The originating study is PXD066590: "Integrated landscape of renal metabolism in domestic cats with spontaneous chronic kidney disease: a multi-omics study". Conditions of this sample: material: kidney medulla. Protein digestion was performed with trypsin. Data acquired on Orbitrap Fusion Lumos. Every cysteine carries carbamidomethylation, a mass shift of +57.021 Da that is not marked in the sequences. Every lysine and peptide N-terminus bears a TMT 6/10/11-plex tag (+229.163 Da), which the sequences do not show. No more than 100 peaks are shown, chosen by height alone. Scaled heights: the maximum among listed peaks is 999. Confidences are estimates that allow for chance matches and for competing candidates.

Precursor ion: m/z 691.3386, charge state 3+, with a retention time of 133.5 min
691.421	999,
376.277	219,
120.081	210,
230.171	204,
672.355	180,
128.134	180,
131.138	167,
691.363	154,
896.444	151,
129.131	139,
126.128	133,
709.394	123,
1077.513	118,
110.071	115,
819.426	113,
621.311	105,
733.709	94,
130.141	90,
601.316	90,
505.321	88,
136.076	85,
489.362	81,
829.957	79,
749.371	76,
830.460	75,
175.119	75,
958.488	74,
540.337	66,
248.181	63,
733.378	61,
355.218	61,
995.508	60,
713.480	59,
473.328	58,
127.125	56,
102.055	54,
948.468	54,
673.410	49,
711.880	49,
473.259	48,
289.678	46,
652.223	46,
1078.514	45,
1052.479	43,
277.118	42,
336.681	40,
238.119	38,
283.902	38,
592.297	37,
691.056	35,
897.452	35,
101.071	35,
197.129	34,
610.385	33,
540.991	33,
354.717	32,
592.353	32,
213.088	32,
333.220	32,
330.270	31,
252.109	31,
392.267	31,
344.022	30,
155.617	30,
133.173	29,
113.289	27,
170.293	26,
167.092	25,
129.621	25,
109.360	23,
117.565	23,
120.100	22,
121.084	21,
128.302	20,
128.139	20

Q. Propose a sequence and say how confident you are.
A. NEQAFEEVFQNANFR - secure

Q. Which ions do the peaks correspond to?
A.
m/z 120.08: imm F
m/z 230.17: whole tag
m/z 672.36: b4
m/z 128.13: reporter
m/z 131.14: reporter
m/z 896.44: y7
m/z 129.13: reporter
m/z 126.13: reporter
m/z 1077.51: b7
m/z 819.43: b5
m/z 621.31: y5
m/z 130.14: reporter
m/z 601.32: b3
m/z 749.37: y6
m/z 175.12: y1
m/z 995.51: y8
m/z 127.13: reporter
m/z 102.06: imm E
m/z 948.47: b6
m/z 473.26: b2
m/z 1078.51: b7 isotope
m/z 897.45: y7 isotope
m/z 101.07: imm Q
m/z 121.08: imm F isotope
m/z 128.14: reporter

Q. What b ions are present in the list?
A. b2, b3, b4, b5, b6 and b7.

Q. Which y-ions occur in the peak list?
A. y1, y5, y6, y7 and y8.